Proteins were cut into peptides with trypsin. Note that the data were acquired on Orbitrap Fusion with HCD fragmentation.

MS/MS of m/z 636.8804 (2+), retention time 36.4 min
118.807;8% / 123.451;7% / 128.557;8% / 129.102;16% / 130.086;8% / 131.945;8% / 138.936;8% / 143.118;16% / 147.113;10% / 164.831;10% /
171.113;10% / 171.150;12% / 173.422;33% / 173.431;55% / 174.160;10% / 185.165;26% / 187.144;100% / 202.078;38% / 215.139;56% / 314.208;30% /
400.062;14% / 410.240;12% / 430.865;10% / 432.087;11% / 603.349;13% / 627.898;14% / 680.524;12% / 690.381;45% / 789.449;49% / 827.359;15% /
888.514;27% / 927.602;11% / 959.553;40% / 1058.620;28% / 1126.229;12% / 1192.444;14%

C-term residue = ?
The residue is lysine (K).

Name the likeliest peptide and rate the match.
TIVAVVSAANSLK
How sure: 99%

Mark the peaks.
187.14 [a2], 215.14 [b2], 789.45 [y8], 690.38 [y7], 959.55 [y10], 314.21 [b3], 1058.62 [y11], 888.51 [y9], 143.12 [internal VA-28], 129.10 [y1-18], 603.35 [y6], 147.11 [y1], 171.11 [internal VA], 130.09 [y1-17]

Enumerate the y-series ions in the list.
y1, y6, y7, y8, y9, y10 and y11.